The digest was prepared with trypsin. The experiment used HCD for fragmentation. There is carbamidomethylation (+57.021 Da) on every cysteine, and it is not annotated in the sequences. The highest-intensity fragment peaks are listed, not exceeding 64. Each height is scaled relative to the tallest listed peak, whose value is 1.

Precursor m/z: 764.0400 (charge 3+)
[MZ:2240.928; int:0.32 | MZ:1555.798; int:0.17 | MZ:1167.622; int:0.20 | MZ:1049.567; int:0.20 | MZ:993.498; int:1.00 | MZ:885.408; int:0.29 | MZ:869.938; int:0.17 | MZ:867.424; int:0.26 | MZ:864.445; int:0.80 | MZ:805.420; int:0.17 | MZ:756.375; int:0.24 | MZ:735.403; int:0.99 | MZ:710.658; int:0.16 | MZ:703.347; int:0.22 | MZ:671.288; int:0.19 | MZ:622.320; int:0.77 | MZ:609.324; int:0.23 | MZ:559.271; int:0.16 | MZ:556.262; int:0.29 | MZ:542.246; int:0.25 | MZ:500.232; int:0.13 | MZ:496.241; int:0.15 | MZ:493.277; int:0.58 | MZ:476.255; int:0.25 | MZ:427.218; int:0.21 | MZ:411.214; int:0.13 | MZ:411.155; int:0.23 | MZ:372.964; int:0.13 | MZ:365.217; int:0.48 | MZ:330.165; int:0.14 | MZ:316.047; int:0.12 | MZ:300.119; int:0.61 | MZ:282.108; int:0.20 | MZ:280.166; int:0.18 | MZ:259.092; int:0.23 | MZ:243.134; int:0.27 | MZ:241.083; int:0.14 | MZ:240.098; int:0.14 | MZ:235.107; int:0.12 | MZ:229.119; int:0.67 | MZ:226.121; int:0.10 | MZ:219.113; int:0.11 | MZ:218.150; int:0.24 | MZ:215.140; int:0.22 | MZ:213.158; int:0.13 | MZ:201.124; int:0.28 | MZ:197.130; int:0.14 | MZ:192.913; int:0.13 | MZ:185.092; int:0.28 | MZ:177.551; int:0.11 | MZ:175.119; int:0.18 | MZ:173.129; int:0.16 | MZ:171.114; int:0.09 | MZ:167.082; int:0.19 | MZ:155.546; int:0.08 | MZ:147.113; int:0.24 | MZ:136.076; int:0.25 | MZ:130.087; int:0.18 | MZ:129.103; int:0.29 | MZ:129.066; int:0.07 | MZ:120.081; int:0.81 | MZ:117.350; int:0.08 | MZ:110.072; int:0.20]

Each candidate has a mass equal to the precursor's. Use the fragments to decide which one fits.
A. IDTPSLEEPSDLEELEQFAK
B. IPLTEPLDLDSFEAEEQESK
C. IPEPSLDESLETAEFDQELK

Answer: A, IDTPSLEEPSDLEELEQFAK. Tally of matched b and y ions: 13 for A, 1 for B and 1 for C.

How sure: confident, 99%
Fragment assignments:
120.08,immonium F
129.10,y1-H2O
130.09,y1-NH3
147.11,y1
167.08,int(PS-H2O)
185.09,int(PS)
201.12,a2
215.14,int(LE-CO)
218.15,y2
219.11,int(FA)
229.12,b2
241.08,int(EE-H2O)
243.13,int(LE)
259.09,int(EE)
282.11,int(PSD-H2O)
300.12,int(PSD)
330.17,b3
365.22,y3
427.22,b4
476.26,y4-NH3
493.28,y4
496.24,b5-H2O
500.23,int(ELEQ)
542.25,int(PSDLE)
556.26,int(PSLEE)
609.32,b6-H2O
622.32,y5
671.29,int(PSDLEE)
703.35,y12(2+)
735.40,y6
756.38,b7
864.45,y7
993.50,y8